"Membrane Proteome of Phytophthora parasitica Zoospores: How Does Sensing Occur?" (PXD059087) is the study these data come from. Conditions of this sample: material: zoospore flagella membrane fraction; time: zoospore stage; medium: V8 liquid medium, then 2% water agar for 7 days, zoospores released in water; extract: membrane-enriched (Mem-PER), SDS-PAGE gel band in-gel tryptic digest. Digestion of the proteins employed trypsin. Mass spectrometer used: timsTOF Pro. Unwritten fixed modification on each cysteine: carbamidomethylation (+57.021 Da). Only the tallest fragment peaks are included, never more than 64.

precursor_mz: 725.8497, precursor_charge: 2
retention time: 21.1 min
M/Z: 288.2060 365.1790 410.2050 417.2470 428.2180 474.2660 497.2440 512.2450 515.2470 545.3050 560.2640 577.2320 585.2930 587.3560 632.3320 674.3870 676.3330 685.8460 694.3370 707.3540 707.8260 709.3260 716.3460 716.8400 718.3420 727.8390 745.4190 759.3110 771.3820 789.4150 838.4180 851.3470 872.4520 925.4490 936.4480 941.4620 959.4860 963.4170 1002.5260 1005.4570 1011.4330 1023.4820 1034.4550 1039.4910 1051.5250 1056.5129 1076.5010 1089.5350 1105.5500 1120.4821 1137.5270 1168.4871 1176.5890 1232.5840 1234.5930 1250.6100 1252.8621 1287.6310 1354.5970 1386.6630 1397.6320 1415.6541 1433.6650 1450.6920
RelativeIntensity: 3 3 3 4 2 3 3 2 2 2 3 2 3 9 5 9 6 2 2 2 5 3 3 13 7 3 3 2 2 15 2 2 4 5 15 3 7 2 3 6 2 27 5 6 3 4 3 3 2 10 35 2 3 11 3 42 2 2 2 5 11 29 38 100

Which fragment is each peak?
y2 at 288.2060 | b4-H2O at 410.2050 | y3 at 417.2470 | b4 at 428.2180 | b5-H2O at 497.2440 | y9++ at 512.2450 | b5 at 515.2470 | y10-H2O++ at 560.2640 | y5 at 587.3560 | y6 at 674.3870 | p-H2O++ at 716.8400 | b7-H2O at 759.3110 | y7 at 789.4150 | y8-CH4SO at 872.4520 | y8 at 936.4480 | y9-CH4SO at 959.4860 | y9-H2O at 1005.4570 | y9 at 1023.4820 | b10 at 1034.4550 | y10 at 1137.5270 | y11-H2O at 1232.5840 | y11 at 1250.6100 | p at 1450.6920

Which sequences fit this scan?
EALNSM(ox)DSGLELR - very strong

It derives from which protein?
Dynein gamma chain, flagellar outer arm (L914_00386, W2P7N4), residues 170 to 182 (shared; other genes: 4).